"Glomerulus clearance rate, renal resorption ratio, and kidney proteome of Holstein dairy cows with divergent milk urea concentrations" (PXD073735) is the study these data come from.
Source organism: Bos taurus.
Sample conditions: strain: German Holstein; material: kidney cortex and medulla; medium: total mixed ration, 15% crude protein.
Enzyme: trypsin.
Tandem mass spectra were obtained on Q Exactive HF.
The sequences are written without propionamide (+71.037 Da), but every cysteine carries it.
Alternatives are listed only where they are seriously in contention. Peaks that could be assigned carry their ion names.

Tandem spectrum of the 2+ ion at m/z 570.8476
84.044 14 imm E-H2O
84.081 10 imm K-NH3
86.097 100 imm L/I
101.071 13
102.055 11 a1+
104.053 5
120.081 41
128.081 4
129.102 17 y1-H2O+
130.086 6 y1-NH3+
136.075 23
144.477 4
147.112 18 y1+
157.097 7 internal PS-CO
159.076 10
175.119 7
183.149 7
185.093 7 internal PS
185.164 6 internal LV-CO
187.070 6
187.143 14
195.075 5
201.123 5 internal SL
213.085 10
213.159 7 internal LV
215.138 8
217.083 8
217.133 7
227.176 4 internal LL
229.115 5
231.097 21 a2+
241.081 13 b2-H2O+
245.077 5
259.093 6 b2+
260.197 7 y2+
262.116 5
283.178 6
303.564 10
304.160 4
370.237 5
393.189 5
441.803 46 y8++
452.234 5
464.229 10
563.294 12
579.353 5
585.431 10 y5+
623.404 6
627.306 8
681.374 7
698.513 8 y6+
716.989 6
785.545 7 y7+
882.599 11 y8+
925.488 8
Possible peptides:
1) EEPSLLLVLK: secure
Mods: none
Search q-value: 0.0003
Species: Bos taurus
Residues whose order the peaks leave open: L6-V8